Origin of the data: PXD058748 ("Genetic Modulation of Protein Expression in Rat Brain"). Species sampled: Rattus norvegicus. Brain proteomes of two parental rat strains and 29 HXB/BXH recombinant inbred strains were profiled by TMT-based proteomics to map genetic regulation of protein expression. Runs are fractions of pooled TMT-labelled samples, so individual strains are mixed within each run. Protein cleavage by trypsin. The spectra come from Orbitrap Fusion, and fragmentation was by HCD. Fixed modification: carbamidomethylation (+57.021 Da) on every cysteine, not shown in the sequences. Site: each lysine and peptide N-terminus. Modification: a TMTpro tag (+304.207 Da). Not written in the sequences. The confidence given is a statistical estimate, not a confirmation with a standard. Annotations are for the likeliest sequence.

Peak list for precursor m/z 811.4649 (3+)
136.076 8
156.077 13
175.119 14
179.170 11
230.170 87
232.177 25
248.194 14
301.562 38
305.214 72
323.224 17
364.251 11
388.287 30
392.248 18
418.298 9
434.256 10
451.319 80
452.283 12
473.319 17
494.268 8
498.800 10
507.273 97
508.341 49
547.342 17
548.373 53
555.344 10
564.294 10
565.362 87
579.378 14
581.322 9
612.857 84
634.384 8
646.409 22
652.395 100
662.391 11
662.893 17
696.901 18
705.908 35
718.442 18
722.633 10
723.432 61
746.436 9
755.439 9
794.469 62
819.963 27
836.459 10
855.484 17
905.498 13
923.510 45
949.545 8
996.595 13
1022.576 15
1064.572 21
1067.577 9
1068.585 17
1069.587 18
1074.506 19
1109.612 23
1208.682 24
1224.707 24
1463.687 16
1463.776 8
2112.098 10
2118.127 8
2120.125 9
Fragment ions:
- 451.319: y1 +K
- 508.341: y2 +G
- 565.362: y3 +G
- 652.395: y4 +S
- 723.432: y5 +A
- 794.469: y6 +A
- 923.510: y7 +E
- 1022.576: y8 +V
- 1109.612: y9 +S
- 1208.682: y10 +V
- 392.248: b1 +S
- 507.273: b2 +D
- 564.294: b3 +G
- 996.595: b4 +K
- 498.800: b4 2+
- 555.344: b5 2+ +I
- 1224.707: b6 +D
- 612.857: b6 2+
- 662.391: b7 2+ +V
- 705.908: b8 2+ +S
- 755.439: b9 2+ +V
- 819.963: b10 2+ +E
- 855.484: b11 2+ +A
- 634.384: y4-H2O
- 905.498: y7-H2O
- 696.901: b8-H2O 2+
- 746.436: b9-H2O 2+
- 364.251: a1
- 718.442: internal DGKI
- 305.214: cleaved tag
- 662.893: b7 2+ iso1
Best match: SDGKIDVSVEAASGGK, confident, 99%
PTMs: only the fixed ones
Chemical formula: C86[13C]21H181N21[15N]6O35
Monoisotopic mass: 2431.3740 Da
Bonds covered: 15 of 15
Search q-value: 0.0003
From protein: Dihydrolipoyl dehydrogenase, mitochondrial (Dld, Q6P6R2)
Organism: Rattus norvegicus
Residues the ladder does not order: none